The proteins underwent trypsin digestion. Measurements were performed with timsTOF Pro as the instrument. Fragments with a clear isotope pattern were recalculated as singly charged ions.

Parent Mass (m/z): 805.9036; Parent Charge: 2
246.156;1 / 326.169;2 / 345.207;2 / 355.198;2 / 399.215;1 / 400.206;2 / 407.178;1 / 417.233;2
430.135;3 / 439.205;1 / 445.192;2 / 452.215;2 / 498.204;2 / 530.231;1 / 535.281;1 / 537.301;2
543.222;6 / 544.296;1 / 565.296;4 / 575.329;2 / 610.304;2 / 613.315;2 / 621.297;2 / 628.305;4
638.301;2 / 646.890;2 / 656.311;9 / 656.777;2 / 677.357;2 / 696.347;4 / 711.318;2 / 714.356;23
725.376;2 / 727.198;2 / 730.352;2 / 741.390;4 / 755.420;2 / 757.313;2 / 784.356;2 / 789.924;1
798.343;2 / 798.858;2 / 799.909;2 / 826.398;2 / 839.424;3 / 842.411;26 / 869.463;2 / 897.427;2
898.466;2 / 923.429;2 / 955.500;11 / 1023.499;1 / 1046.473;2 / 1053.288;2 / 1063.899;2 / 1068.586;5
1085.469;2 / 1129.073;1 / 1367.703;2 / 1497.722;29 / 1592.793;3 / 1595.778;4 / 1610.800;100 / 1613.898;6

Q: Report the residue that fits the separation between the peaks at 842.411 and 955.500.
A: The step is 113.089; leucine or isoleucine (L/I) has residue mass 113.084 and matches it.

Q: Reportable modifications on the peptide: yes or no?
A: Yes, the peptide has carbamidomethylation on C5.

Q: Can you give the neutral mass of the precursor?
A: Neutral mass: 1609.793 Da; formula: (m/z − 1.00728) × 2.

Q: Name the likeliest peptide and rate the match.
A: LPDGC[Carbamidomethyl]LLQGTFYAR
Reliability: 99%

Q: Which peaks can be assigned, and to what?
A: 246.156 = y2, 326.169 = b3, 543.222 = b5, 638.301 = b6-H2O, 656.311 = b6, 696.347 = y6-H2O, 714.356 = y6, 842.411 = y7, 955.500 = y8, 1068.586 = y9, 1497.722 = y13, 1610.800 = prec

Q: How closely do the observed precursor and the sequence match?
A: The calculated m/z comes out at 805.9034, for an error of +0.2 ppm.